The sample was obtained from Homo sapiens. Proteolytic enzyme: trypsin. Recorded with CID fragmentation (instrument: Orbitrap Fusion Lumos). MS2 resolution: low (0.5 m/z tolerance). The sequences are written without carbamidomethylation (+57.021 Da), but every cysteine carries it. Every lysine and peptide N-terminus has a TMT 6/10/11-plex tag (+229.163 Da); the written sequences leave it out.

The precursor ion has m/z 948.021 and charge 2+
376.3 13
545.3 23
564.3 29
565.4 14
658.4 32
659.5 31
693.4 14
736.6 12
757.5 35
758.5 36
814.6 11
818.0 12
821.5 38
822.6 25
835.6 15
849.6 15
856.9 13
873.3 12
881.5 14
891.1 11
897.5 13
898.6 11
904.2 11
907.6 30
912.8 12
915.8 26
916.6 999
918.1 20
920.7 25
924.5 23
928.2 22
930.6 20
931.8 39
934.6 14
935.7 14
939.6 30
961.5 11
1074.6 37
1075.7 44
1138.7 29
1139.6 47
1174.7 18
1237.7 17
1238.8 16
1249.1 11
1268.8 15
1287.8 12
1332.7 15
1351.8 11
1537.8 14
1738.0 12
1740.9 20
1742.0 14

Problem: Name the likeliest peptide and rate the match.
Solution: EWLVGM(ox)LGAESTK
Estimated confidence: 0.99

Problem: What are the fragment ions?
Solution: y1+ (376.3), b2+ (545.3), y3+ (564.3), y3+ isotope (565.4), b3+ (658.4), y4+ (693.4), b4+ (757.5), y6+ (821.5), y6+ isotope (822.6), y7-H2O+ (916.6), b6+ (961.5), b7+ (1074.6), y9+ (1138.7)

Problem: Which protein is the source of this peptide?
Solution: DNA topoisomerase 2-beta (TOP2B, Q02880), residues 1056 to 1068.

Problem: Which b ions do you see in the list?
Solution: b2, b3, b4, b6 and b7.

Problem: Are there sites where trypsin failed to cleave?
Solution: It has none.